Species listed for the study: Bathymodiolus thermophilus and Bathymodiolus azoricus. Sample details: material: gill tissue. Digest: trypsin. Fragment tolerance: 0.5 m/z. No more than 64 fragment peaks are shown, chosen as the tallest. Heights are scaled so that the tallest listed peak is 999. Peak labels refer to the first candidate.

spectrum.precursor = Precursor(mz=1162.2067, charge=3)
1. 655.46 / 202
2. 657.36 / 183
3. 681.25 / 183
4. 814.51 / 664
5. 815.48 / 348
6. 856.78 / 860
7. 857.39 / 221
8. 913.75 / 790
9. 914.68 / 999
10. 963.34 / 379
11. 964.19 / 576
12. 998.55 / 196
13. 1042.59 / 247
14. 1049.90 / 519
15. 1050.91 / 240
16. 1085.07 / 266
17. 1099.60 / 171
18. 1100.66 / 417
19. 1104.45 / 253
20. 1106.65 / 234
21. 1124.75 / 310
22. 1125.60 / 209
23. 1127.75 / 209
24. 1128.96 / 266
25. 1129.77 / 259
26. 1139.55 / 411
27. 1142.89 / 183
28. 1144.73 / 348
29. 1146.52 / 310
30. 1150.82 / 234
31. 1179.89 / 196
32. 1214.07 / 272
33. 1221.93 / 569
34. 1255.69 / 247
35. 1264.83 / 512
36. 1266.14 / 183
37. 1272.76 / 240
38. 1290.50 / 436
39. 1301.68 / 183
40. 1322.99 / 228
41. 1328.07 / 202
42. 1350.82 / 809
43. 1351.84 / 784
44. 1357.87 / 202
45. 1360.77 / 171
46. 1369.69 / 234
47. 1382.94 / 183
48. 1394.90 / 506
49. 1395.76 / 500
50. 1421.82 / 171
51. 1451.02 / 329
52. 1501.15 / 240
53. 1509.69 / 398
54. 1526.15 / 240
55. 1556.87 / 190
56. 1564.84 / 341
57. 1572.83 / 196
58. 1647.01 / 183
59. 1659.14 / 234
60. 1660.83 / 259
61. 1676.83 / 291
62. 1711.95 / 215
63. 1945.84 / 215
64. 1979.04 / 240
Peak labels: y20+++ or b7-NH3 681.25, y8 814.51, y8 iso1 815.48, y17++ 856.78, y9 or y18++ 913.75, y19++ 963.34, y21++ 1049.90, y22++ 1085.07, y23++ 1128.96, y11 1139.55, y25++ 1221.93, y28++ 1350.82, y13 1369.69, y30++ 1451.02, b35-H2O++ 1647.01, y17 1711.95, b21 1945.84
Assignment: GIGNQDLSGNSVSSAGDVN(+0.98)GDGLDDLIVSAHGAESR
Chance of being right: 0.50
Also possible: another sequence or form, 0.50